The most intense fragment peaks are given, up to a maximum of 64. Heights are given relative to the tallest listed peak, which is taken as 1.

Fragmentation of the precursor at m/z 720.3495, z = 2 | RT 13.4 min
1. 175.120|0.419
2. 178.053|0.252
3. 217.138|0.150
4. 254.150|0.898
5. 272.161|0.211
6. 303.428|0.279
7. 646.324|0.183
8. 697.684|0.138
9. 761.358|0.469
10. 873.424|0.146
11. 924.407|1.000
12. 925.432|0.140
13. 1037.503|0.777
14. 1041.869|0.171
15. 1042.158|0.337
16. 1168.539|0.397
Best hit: ATVMLYDDGNK[Carbamidomethyl]R
Confidence: 0.45
Alternatives: ATVMLYDD[Carbamidomethyl]GNKR (0.30)
Localization is not certain.
Explained peaks, taking the likeliest candidate:
y1: 175.120
b3-H2O: 254.150
b3: 272.161
y5: 646.324
y6: 761.358
y7: 924.407
y8: 1037.503
y9: 1168.539

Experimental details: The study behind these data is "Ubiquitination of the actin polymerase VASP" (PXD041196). Species: Homo sapiens. The sample was digested using trypsin. The mass spectrometer used was Q Exactive HF, with HCD as the fragmentation method.